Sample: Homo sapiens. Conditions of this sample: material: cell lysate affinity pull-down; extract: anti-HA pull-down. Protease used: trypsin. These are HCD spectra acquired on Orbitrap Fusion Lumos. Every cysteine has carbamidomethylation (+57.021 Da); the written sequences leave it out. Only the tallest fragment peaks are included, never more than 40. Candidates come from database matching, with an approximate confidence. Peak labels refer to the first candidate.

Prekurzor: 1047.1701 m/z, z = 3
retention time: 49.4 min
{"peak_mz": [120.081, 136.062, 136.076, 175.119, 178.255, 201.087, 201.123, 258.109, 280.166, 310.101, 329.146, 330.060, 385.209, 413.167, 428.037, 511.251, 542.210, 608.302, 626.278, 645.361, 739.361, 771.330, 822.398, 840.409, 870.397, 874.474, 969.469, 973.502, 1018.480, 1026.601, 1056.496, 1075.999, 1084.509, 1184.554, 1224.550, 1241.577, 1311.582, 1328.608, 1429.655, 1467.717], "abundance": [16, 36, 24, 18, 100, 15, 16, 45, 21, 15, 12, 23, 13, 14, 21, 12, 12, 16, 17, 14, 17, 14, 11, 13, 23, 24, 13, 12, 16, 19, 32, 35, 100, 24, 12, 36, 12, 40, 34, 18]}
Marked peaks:
- 136.076: imm Y
- 175.119: y1
- 413.167: b4-NH3
- 542.210: b5-NH3
- 874.474: y8
Interpretation: QTAEESGITN(-nh3)SASSTLLSEYNVTNNSVALR (prob. 15%) or QTAEESGITNSASSTLLSEYN(-nh3)VTNNSVALR (prob. 15%) or Q(-nh3)TAEESGITNSASSTLLSEYNVTNNSVALR (prob. 5%)
Positional isomers that this scan does not fully resolve.
Measured neutral mass: 3138.488 Da